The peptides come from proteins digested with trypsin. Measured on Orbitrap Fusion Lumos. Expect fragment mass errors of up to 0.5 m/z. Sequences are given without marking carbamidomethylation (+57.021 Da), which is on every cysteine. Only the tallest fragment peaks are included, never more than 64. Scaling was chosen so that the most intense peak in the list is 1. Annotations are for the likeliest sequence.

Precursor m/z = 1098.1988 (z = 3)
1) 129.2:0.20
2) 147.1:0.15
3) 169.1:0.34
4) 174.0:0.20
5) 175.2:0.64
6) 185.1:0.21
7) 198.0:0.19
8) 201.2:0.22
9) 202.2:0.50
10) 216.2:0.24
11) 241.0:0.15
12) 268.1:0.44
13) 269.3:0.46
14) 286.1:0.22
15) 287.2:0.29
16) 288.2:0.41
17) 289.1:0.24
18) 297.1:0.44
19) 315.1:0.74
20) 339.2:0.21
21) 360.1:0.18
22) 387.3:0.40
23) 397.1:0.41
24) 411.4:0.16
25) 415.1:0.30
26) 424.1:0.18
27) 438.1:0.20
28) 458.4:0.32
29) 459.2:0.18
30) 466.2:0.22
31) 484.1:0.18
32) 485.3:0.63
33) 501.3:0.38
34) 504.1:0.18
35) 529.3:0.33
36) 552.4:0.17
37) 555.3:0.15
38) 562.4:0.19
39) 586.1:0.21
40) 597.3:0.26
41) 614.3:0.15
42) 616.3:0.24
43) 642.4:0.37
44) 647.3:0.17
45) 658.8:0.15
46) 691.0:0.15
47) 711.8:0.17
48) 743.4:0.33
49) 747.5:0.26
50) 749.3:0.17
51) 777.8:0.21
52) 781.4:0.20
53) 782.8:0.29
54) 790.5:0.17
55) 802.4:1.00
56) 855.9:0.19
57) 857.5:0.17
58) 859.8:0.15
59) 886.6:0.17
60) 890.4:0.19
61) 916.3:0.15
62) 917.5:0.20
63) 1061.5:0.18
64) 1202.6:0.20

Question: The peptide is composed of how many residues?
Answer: Residue count: 30.

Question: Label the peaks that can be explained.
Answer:
y1+ +R 175.2
y2+ +L 288.2
y3+ +V 387.3
y4+ +A 458.4
y5+ +A 529.3
y6+ +L 642.4
y7+ +C 802.4
y8+ +D 917.5
y10+ +GS 1061.5
b2+ +NS 202.2
b3+ +L 315.1
b5+ +AD 501.3
b6+ +I 614.3
b8+ +FE 890.4
b15++ 859.8
b3-H2O+ 297.1
b6-NH3+ 597.3
a2+ 174.0
a3+ 287.2
b7-H2O+ or b13-H2O++ 743.4
b16-H2O++ or y17-H2O++ 886.6

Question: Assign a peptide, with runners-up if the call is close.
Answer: NSLADIFEEREQANTAVVEDGSDCLAAVLR (confident)

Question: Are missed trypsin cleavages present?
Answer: No cut occurred after R10, so the count is 1.